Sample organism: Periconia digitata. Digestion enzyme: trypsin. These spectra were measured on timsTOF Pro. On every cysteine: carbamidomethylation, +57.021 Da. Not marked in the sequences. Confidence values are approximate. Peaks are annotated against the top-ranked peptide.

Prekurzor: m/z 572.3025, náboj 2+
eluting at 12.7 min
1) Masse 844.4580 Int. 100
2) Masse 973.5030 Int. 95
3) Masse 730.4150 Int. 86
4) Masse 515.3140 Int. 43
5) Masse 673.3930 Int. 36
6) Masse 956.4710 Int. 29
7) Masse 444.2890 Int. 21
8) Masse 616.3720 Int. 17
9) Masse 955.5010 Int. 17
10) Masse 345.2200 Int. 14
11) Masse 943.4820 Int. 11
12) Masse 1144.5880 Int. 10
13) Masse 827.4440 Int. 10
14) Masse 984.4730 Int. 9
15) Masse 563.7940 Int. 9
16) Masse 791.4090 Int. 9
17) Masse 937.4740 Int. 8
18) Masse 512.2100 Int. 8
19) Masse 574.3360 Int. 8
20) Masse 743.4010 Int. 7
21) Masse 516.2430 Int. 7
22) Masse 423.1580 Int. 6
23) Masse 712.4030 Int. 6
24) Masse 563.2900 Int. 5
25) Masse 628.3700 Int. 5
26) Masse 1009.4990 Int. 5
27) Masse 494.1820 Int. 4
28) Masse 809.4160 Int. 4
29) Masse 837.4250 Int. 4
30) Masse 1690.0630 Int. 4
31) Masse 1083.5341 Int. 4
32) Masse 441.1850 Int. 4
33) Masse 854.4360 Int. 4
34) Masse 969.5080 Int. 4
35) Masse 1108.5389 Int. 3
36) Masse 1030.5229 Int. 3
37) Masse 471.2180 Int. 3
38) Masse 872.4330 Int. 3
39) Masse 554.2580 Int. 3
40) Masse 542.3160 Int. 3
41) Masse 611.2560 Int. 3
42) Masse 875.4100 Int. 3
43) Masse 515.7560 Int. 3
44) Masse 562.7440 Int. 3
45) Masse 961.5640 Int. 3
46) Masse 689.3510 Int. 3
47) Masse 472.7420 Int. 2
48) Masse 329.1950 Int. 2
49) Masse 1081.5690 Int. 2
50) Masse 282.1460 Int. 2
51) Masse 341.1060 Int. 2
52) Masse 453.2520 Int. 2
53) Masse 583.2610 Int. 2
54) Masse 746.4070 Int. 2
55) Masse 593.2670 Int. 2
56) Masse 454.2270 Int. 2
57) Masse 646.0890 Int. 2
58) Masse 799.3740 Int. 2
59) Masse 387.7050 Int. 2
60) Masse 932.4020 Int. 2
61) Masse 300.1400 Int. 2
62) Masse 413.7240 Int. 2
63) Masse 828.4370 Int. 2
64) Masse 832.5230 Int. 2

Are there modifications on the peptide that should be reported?
No modification to report.

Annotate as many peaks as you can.
m/z 282.1460: b3-H2O+
m/z 345.2200: y3+
m/z 413.7240: y9-H2O++
m/z 444.2890: y4+
m/z 471.2180: b5+
m/z 563.7940: parent-NH3++
m/z 616.3720: y6+
m/z 673.3930: y7+
m/z 712.4030: y8-H2O+
m/z 730.4150: y8+
m/z 844.4580: y9+
m/z 956.4710: y10-NH3+
m/z 973.5030: y10+

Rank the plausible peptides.
AVENGGTAVGIR
Conf.: 0.99
Close rivals: none